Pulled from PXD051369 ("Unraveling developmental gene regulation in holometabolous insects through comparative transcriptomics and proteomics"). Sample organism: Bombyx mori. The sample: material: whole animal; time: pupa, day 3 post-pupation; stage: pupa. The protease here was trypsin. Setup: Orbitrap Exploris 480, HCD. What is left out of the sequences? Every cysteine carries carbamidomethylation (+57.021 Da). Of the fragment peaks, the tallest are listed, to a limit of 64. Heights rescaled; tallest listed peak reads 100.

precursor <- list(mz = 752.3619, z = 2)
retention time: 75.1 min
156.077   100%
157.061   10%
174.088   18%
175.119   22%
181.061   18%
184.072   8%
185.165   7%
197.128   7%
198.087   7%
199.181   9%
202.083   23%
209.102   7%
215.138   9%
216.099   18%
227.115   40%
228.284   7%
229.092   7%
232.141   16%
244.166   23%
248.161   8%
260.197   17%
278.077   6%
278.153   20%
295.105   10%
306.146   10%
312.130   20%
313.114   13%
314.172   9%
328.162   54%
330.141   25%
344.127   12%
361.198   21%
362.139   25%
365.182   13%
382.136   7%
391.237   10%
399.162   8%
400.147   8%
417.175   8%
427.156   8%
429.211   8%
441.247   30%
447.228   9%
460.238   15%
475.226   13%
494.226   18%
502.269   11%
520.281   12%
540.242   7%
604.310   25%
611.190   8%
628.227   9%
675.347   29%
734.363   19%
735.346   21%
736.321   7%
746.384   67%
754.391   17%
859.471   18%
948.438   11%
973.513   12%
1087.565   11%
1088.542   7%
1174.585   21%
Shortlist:
1) NSQSNNIAAYITAH (firm)
Modified residues: none
Elemental formula: C63H98N20O23
Calculated mass: 1502.7114 Da
Share of listed intensity explained: 57%
Cleavages seen: 12 of 13
Observed mass: 1502.709 Da
Specificity: one end was not made by the enzyme
Residues the ladder does not order: N1-S2
Assignments: {"y1": 156.077, "y2": 227.115, "y3": 328.162, "y4": 441.247, "y5": 604.310, "y6": 675.347, "y7": 746.384, "y8": 859.471, "y9": 973.513, "y10": 1087.565, "y11": 1174.585, "b2": 202.083, "b3": 330.141, "b4": 417.175, "y2-H2O": 209.102, "b2-H2O": 184.072, "b3-H2O": 312.130, "b3-NH3": 313.114, "b4-H2O": 399.162, "b4-NH3": 400.147, "a2": 174.088, "internal IT-H2O": 197.128, "internal SQ-H2O": 198.087, "internal IT": 215.138, "internal SQ": 216.099, "internal NN": 229.092, "internal AAY": 306.146, "internal SNNI": 429.211}